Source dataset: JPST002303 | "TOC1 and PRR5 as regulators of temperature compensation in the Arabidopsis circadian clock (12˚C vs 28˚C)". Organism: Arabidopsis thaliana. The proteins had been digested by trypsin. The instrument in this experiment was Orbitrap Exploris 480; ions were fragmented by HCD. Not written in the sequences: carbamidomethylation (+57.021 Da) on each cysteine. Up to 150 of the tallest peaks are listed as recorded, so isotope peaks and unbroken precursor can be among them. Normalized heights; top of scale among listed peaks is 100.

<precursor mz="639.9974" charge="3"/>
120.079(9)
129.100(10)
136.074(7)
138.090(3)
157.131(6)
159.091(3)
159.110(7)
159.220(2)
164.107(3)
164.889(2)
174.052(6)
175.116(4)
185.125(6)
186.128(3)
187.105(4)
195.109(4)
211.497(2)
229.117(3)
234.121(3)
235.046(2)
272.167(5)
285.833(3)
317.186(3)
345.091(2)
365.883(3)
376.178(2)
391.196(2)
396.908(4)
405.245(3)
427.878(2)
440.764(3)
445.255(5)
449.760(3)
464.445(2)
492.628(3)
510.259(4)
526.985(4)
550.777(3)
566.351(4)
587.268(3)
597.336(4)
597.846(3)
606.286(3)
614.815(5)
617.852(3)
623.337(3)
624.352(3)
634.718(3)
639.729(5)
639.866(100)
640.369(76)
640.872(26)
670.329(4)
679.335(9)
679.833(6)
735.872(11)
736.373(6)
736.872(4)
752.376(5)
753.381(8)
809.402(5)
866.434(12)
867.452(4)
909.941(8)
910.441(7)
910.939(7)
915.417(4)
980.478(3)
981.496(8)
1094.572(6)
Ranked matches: {"VSNFLEQAAEGLVDGGRR": "90%"}
Modified residues: none; Elemental formula: C81H132N26O28; Monoisotopic mass: 1916.9704 Da; Precursor mass error: -0.0 ppm; Backbone bonds with an ion: 9 of 17; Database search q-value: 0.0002; Residues whose order the peaks leave open: A8-D14, G15-R17
Identified fragments:
y1 175.116
y4 445.255
y11++ 550.777
y12++ 614.815
y13++ 679.335
y14++ 735.872
y15++ 809.402
y16++ 866.434
y17++ 909.941
b2 187.105
y13-H2O++ 670.329
a2 159.110
imm F 120.079
y13++ iso1 679.833
y14++ iso1 736.373
y14++ iso2 736.872
y17++ iso1 910.441
y17++ iso2 910.939